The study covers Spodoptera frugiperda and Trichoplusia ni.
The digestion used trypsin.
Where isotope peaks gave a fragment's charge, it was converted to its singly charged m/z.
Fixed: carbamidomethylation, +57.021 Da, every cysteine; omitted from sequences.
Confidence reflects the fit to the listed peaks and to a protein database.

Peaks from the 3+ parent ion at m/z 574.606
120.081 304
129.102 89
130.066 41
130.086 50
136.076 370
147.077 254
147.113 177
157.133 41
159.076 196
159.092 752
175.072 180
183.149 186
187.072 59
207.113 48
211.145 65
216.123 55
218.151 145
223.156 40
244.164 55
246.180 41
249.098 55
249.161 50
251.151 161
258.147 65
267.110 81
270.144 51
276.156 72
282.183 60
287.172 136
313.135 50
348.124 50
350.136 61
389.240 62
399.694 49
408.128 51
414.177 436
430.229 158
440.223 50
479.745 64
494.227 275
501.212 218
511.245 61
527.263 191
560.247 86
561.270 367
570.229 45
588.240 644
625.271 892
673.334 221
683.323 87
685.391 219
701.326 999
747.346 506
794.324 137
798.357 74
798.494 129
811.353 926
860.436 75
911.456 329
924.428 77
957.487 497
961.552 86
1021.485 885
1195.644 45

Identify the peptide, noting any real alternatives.
#1 SSFEHIPLWMM(+15.99)EAK: 0.98

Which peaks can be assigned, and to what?
701.326 = b6; 811.353 = y6; 625.271 = y5; 1021.485 = y8; 159.092 = immonium W; 588.240 = b5; 747.346 = y6-CH4SO; 957.487 = y8-CH4SO; 414.177 = int. FEH; 561.270 = y5-CH4SO; 911.456 = b8; 120.081 = immonium F; 494.227 = y4; 147.077 = a2; 673.334 = a6; 501.212 = int. SFEH; 527.263 = int. FEHI; 183.149 = int. IP-CO; 175.072 = b2; 147.113 = y1; 251.151 = int. HI; 430.229 = y4-CH4SO; 218.151 = y2; 794.324 = y6-NH3; 129.102 = y1-H2O; 683.323 = b6-H2O; 560.247 = a5; 267.110 = int. EH; 924.428 = y7; 860.436 = y7-CH4SO; 211.145 = int. IP; 511.245 = y8++; 249.098 = int. EH-H2O; 408.128 = int. MM(+15.99)E; 130.086 = y1-NH3; 348.124 = int. M(+15.99)EA; 313.135 = y5++; 399.694 = b7++; 570.229 = b5-H2O; 223.156 = int. HI-CO

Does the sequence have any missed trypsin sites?
Missed cleavages: none.